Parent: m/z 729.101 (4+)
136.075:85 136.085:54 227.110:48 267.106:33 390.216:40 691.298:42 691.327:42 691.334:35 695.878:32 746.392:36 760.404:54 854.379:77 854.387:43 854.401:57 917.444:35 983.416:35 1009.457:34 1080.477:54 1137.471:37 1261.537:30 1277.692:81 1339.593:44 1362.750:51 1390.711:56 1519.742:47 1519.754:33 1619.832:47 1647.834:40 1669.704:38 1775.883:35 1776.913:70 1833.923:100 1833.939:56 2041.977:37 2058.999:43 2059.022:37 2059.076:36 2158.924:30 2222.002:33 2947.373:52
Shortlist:
1. ASPREEPRAPWIEQEGPEYWDRNT (highly likely)
Elemental formula: C128H185N37O42
Share of listed intensity explained: 49%
Bond coverage: 9 of 23
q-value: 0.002
Protein: HLA class I histocompatibility antigen, B alpha chain (HLA-B, P01889)
Protein positions: 65-88
Precursor neutral mass: 2912.375 Da
Stretches of unproven order: A1-I12, W20-D21, R22-T24
What each peak is:
ion	m/z
y3	390.216
y5	691.327
y6	854.379
y7	983.416
y8	1080.477
y9	1137.471
b12	1390.711
b12++	695.878
b13	1519.754
b13++	760.404
b14	1647.834
b15	1776.913
b16	1833.923
b16++	917.444
b18-H2O	2041.977
a12	1362.750
a14	1619.832
immonium Y	136.075

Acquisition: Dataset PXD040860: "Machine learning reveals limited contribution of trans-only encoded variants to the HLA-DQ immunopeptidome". Sample source (organism): Homo sapiens. Keep in mind that nobody digested this sample with a protease before measuring it. Acquisition instrument: TripleTOF 5600.